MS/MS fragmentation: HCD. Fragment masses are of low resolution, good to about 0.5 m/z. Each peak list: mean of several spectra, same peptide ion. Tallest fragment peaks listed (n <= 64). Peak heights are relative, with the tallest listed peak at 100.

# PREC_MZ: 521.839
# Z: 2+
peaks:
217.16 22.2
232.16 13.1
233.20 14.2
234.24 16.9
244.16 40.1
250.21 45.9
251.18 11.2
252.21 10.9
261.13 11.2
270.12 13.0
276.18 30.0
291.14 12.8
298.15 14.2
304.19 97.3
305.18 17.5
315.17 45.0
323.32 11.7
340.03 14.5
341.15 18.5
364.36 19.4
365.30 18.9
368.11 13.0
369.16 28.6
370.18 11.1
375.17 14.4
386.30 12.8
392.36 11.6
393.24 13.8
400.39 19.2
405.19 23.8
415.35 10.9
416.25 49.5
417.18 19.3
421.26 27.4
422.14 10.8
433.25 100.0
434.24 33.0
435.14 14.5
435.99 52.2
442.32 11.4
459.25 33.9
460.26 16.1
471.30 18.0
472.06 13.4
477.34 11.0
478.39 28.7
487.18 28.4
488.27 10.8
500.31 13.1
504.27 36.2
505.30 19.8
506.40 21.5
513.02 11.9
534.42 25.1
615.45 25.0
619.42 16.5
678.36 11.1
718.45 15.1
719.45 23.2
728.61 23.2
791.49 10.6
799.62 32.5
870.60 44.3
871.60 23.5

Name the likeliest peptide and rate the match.
#1 TAAALHIL(+6)VK - 99%

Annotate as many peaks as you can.
435.99	y8 2+
315.17	b4
870.60	y8
244.16	b3
799.62	y7
478.39	y4
615.45	y5
871.60	y8 iso1
728.61	y6
365.30	y3
471.30	y9 2+
513.02	p-H2O 2+
678.36	b7

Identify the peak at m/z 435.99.
The peak at m/z 435.99 comes from y8 2+, that is, the last 8 residues (AALHILVK), charge 2+.

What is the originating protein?
Peptidyl-prolyl cis-trans isomerase C (ppiC, P0A9L5), residues 4 to 13.